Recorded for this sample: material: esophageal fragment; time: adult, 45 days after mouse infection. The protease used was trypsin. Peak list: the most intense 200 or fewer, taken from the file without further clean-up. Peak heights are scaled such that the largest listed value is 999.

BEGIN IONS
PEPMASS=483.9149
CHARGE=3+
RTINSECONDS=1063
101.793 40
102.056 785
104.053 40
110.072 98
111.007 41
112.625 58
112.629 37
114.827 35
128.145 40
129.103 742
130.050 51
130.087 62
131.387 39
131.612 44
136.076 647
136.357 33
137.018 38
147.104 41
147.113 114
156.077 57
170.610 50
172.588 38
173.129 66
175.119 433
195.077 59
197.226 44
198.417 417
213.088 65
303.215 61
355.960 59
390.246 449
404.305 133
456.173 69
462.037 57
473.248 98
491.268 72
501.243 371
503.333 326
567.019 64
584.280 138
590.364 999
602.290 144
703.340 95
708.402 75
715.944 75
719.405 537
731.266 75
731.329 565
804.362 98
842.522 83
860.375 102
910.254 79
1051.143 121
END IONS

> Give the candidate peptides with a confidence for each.
GRGTETEESLSKR
Match confidence: near certain

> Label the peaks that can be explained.
y5 = 590.364; immonium E = 102.056; b7 = 731.329; y6 = 719.405; y3 = 390.246; y1 = 175.119; b5 = 501.243; y4 = 503.333; b6 = 602.290; b6-H2O = 584.280; b8 = 860.375; a5 = 473.248; a7 = 703.340; y2 = 303.215

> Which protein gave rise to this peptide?
guanylate kinase (A0A5K4F2K4), residues 138 to 150.

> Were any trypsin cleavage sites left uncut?
2: after R2 and K12.